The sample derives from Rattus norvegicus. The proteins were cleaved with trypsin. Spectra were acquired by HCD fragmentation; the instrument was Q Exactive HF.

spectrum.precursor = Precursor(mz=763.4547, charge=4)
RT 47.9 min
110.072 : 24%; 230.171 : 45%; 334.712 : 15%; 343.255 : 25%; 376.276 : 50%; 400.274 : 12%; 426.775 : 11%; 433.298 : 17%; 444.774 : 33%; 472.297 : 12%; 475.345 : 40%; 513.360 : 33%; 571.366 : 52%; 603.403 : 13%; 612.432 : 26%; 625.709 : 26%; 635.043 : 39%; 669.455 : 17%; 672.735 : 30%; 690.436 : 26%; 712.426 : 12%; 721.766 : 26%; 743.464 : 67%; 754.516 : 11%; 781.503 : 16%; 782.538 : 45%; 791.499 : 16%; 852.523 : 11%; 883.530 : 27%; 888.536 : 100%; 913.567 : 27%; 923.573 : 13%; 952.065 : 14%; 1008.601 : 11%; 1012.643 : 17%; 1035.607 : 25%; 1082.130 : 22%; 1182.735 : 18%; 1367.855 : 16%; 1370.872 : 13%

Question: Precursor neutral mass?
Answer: With 1.00728 as the proton mass, (m/z − 1.00728) × 4 = 3049.790 Da.

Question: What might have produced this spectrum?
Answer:
1. [+229.1629]-ELVPIAAQLDK[+229.1629]EHLFPTSQVK[+229.1629] (confidence 98%)

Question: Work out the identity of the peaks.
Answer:
888.536 y6
571.366 b3
376.276 y1
230.171 tag ion
475.345 y2
635.043 b13^3
444.774 y6^2
672.735 b14^3
883.530 b12^2
690.436 y4
721.766 b15^3
1035.607 y7
110.072 immonium H
1082.130 b15^2
781.503 b5
952.065 b13^2
923.573 b7
603.403 y3
472.297 b2
1008.601 b14^2

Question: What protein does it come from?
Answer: Short-chain specific acyl-CoA dehydrogenase, mitochondrial (Acads, P15651), residues 52 to 72.